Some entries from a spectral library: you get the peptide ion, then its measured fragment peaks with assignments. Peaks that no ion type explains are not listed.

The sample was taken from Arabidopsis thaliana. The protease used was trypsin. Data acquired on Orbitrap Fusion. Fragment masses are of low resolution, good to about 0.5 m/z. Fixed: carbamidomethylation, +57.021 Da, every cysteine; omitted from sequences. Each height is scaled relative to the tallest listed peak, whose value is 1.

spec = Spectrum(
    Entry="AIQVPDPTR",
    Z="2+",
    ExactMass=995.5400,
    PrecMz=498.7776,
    peak_list=[
    (157.05, 0.399, "a2+"),
    (175.14, 0.187, "y1+"),
    (185.06, 0.214, "b2+"),
    (293.23, 0.124, "y5++"),
    (313.21, 0.440, "b3+"),
    (355.25, 0.054, "y3-H2O+"),
    (356.21, 0.086, "y3-NH3+"),
    (373.24, 1.000, "y3+"),
    (374.27, 0.132, "y3+ 13C"),
    (488.40, 0.055, "y4+"),
    (568.20, 0.056, "y5-NH3+"),
    (585.35, 0.779, "y5+"),
    (586.26, 0.254, "y5+ 13C"),
    (666.36, 0.071, "y6-H2O+"),
    (667.29, 0.071, "y6-NH3+"),
    (684.45, 0.330, "y6+"),
    (812.46, 0.301, "y7+"),
    (813.47, 0.111, "y7+ 13C")
]
)
Match probability: 99%

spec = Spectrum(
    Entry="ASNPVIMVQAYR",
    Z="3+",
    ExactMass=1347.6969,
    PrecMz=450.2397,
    peak_list=[
    (136.18, 0.184, "immonium Y"),
    (157.07, 0.123, "y1-H2O+"),
    (175.12, 0.370, "y1+"),
    (321.17, 0.205, "y2-NH3+"),
    (338.25, 0.261, "y2+"),
    (409.26, 0.616, "y3+"),
    (440.89, 0.225, "y7++"),
    (469.23, 0.283, "b5+"),
    (537.30, 1.000, "y4+"),
    (538.31, 0.099, "y4+ 13C"),
    (582.36, 0.143, "b6+"),
    (636.33, 0.605, "y5+"),
    (767.40, 0.576, "y6+"),
    (768.50, 0.143, "y6+ 13C"),
    (880.53, 0.480, "y7+"),
    (979.61, 0.136, "y8+")
]
)
Match probability: 99%

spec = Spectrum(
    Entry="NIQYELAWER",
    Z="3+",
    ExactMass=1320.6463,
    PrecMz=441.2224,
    peak_list=[
    (136.06, 0.175, "immonium Y"),
    (159.03, 0.345, "immonium W"),
    (175.07, 0.498, "y1+"),
    (200.14, 0.349, "a2+"),
    (228.17, 0.209, "b2+"),
    (304.08, 0.851, "y2+"),
    (356.21, 0.523, "b3+"),
    (357.23, 0.142, "b3+ 13C"),
    (381.39, 0.110, "b6++"),
    (490.26, 0.955, "y3+"),
    (491.30, 0.250, "y3+ 13C"),
    (519.26, 0.321, "b4+"),
    (561.31, 1.000, "y4+"),
    (562.35, 0.310, "y4+ 13C"),
    (648.24, 0.108, "b5+"),
    (674.34, 0.283, "y5+"),
    (803.45, 0.157, "y6+")
]
)
Match probability: 99%

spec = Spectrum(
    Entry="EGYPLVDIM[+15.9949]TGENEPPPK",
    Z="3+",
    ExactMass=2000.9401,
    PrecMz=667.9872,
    peak_list=[
    (135.99, 0.996, "immonium Y"),
    (187.10, 0.296, "b2+"),
    (226.15, 0.174, "y2-H2O+"),
    (244.07, 0.330, "y2+"),
    (341.24, 0.490, "y3+"),
    (438.25, 1.000, "y4+"),
    (439.29, 0.157, "y4+ 13C"),
    (542.28, 0.174, "b5-H2O+"),
    (681.43, 0.224, "y6+"),
    (774.42, 0.237, "b7+"),
    (810.42, 0.222, "y7+"),
    (867.35, 0.540, "y8+"),
    (868.38, 0.172, "y8+ 13C"),
    (968.48, 0.310, "y9+")
]
)
Match probability: 99%